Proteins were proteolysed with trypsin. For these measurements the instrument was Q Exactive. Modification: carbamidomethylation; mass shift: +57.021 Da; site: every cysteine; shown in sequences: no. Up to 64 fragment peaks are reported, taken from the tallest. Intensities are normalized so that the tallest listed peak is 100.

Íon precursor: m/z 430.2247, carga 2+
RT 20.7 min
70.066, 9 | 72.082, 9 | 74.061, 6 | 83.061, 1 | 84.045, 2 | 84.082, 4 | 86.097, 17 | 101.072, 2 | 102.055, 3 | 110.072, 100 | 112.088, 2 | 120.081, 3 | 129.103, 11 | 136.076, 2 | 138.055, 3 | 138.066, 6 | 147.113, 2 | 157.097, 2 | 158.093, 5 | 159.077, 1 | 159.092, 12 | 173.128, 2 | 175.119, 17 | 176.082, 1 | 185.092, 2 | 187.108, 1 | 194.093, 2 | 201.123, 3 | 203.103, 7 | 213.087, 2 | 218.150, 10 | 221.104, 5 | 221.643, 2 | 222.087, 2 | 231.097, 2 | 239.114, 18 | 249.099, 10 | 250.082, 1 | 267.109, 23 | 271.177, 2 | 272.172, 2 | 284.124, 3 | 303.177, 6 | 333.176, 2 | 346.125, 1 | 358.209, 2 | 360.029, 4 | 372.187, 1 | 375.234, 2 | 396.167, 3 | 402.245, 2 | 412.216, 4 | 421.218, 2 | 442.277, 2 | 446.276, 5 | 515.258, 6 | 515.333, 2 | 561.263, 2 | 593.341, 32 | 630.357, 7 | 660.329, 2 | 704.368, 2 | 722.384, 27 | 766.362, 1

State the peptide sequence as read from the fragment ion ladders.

With a charge of 2+, the precursor at m/z 430.2247 amounts to 858.435 Da as a neutral molecule.

y ladder, read from the C-terminal end, beginning with water plus a proton (19.018):
y1 175.119: +156.101 = R
y3 375.234: +200.115 = a gap that fits L/I + S, or T + V (order open)
y4 446.276: +71.042 = A
y5 593.341: +147.065 = F
y6 722.384: +129.043 = E
Going from the last y ion to the whole peptide (MH+): 137.06 = H

Result: HEFA[gap 200.115]R, incomplete where a mass is shown.

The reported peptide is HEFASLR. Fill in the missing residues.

Gap 200.115 -> SL (200.116)
The peptide's calculated mass is 858.435 Da.

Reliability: secure
Interpreted peaks: 84.05 is immonium E-H2O | 86.10 is immonium L/I | 102.06 is immonium E | 110.07 is immonium H | 112.09 is immonium R-NH3 | 120.08 is immonium F | 158.09 is y1-NH3 | 159.08 is AS internal | 173.13 is SL-CO internal | 175.12 is y1 | 201.12 is SL internal | 239.11 is a2 | 249.10 is b2-H2O | 267.11 is b2 | 271.18 is y2-NH3 | 358.21 is y3-NH3 | 375.23 is y3 | 396.17 is b3-H2O | 421.22 is precursor-H2O(2+) | 446.28 is y4 | 593.34 is y5 | 704.37 is y6-H2O | 722.38 is y6